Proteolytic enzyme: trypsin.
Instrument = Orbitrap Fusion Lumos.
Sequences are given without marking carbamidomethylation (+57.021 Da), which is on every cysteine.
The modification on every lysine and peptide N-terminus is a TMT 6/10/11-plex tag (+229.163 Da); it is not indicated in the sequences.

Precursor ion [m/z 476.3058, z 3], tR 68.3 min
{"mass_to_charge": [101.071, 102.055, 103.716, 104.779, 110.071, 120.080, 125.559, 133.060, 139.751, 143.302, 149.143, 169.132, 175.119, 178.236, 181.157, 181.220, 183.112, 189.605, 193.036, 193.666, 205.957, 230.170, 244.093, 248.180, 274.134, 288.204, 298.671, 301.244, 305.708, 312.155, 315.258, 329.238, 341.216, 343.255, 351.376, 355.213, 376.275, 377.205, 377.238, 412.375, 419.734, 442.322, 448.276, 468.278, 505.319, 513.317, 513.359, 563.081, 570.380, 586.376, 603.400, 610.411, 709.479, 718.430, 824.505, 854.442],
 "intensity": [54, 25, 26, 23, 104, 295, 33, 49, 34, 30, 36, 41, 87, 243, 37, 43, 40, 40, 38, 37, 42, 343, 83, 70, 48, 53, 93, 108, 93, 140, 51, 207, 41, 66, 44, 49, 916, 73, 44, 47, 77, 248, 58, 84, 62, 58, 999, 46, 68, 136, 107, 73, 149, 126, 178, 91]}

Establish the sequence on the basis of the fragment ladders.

Precursor (3+) at m/z 476.3058: neutral mass 1425.896 Da.

y series, read from the C-terminus, starting from water plus a proton (19.018):
y1 376.275: +357.257 = K(+229.16)
y3 603.400: +227.125 = tentatively A + R, or L/I + N, or Q + V, order unknown
y4 718.430: +115.030 = D
What is left from the last y ion to MH+: 708.47 = an unassigned stretch

Here is the b series, read from the N-terminus and starting from a proton (1.007):
b1 329.238: +328.231 = V with the terminal +229.16
b2 442.322: +113.084 = L/I
b3 513.359: +71.037 = A
b4 610.411: +97.052 = P
b5 709.479: +99.068 = V
b6 824.505: +115.026 = D
From the final b ion to the full peptide (MH+, water subtracted): 584.39 = an unassigned stretch

These steps get as far as VLAPVD[227.125]K, leaving the gaps open. L is written for L/I.

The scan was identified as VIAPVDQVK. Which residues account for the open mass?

The gap of 227.125 is QV, calculated 227.127.
Calculated mass 1425.896 Da; observed 1425.896 Da.

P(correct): 0.99
Annotated peaks: 513.36 is b3 | 376.28 is y1 | 230.17 is cleaved tag | 442.32 is b2 | 329.24 is b1 | 824.51 is b6 | 709.48 is b5 | 312.16 is internal PVD | 586.38 is y3-17 | 718.43 is y4 | 301.24 is a1 | 603.40 is y3 | 244.09 is internal DQ | 610.41 is b4 | 101.07 is imm. Q